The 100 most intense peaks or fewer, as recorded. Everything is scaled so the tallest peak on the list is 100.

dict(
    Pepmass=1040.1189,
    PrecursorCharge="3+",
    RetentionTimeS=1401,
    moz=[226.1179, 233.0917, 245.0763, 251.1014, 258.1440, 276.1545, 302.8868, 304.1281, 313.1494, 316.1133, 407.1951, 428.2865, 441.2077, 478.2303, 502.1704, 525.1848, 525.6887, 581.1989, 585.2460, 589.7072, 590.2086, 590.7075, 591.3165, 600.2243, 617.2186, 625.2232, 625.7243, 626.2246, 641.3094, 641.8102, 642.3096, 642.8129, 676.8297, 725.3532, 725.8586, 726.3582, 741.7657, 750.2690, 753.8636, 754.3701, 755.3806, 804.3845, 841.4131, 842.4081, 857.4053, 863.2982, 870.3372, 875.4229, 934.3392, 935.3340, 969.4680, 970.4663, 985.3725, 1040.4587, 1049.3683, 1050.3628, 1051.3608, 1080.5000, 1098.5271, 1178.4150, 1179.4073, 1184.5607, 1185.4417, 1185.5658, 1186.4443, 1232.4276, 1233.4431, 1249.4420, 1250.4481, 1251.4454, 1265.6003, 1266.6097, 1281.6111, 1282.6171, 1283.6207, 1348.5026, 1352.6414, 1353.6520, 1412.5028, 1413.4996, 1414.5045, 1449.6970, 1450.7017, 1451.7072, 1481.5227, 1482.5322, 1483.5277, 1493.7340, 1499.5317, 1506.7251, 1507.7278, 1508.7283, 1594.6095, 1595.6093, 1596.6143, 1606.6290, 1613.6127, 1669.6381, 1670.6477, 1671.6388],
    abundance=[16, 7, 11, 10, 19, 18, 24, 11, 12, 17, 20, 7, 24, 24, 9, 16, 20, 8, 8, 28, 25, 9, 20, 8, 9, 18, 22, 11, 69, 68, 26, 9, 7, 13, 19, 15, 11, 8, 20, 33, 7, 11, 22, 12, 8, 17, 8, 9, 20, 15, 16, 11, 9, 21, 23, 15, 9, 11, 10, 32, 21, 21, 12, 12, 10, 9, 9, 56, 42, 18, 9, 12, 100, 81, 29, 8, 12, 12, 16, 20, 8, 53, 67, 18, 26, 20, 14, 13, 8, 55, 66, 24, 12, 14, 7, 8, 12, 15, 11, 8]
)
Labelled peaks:
  226.12 internal-GPA
  233.09 internal-YS-H2O
  245.08 internal-DE
  251.10 internal-YS
  258.14 y_2-H2O
  276.15 y_2
  313.15 internal-PSQ
  316.11 internal-ADE
  407.20 y_3
  441.21 internal-PSQQ
  478.23 y_4
  502.17 b_4
  525.18 b_9²⁺
  525.69 b_9²⁺ 13C
  581.20 b_10-NH3²⁺
  589.71 b_10²⁺
  590.21 b_10²⁺ 13C
  590.71 b_10²⁺ 13C2
  591.32 y_5
  625.22 b_11²⁺
  625.72 b_11²⁺ 13C
  626.22 b_11²⁺ 13C2
  641.31 y_11²⁺
  641.81 y_11²⁺ 13C
  642.31 y_11²⁺ 13C2
  642.81 y_11²⁺ 13C3
  676.83 y_12²⁺
  725.35 y_13²⁺
  725.86 y_13²⁺ 13C
  726.36 y_13²⁺ 13C2
  741.77 b_13-NH3²⁺
  750.27 b_13²⁺
  753.86 y_14²⁺
  754.37 y_6
  841.41 y_7
  863.30 b_7
  870.34 b_8-CH4SO
  934.34 b_8
  969.47 y_8
  970.47 y_8 13C
  1049.37 b_9
  1050.36 b_9 13C
  1051.36 b_9 13C2
  1080.50 y_9-NH3
  1178.42 b_10
  1184.56 y_10
  1185.44 b_11-CH4SO
  1185.57 y_10 13C
  1186.44 b_11-CH4SO 13C
  1232.43 b_11-NH3
  1249.44 b_11
  1250.45 b_11 13C
  1251.45 b_11 13C2
  1281.61 y_11
  1282.62 y_11 13C
  1283.62 y_11 13C2
  1348.50 b_12-CH4SO
  1352.64 y_12
  1353.65 y_12 13C
  1412.50 b_12
  1413.50 b_12 13C
  1414.50 b_12 13C2
  1449.70 y_13
  1450.70 y_13 13C
  1451.71 y_13 13C2
  1481.52 b_13-H2O
  1482.53 b_13-H2O 13C
  1483.53 b_13-H2O 13C2
  1499.53 b_13
  1506.73 y_14
  1507.73 y_14 13C
  1508.73 y_14 13C2
  1594.61 b_14-H2O
  1595.61 b_14-NH3
  1596.61 b_14-NH3 13C
  1669.64 b_15
  1670.65 b_15 13C
  1671.64 b_15 13C2
ID: NSM[Dioxidation]HVDM[Oxidation]ADEAYSIGPAPSQQSYLAMEK
Confidence in the match: 0.85
Mods: dioxidation on M3 and oxidation on M7
Chemical formula: C130H200N34O49S3
Calculated mass: 3117.3366 Da
Precursor mass error: -0.5 ppm
Matched intensity: 87%
Backbone bonds with an ion: 20 of 27
Protein: Methylcrotonoyl-CoA carboxylase subunit alpha, mitochondrial (Mccc1, Q99MR8)
Residues: 81-108
Observed mass: 3117.335 Da

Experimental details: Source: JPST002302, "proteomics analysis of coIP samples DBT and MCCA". Species of origin: Mus musculus. Experimental condition: genotype: wild type; treatment: anti-MCCA antibody pull-down. Proteins were subjected to digestion with trypsin. These are HCD spectra acquired on Q Exactive.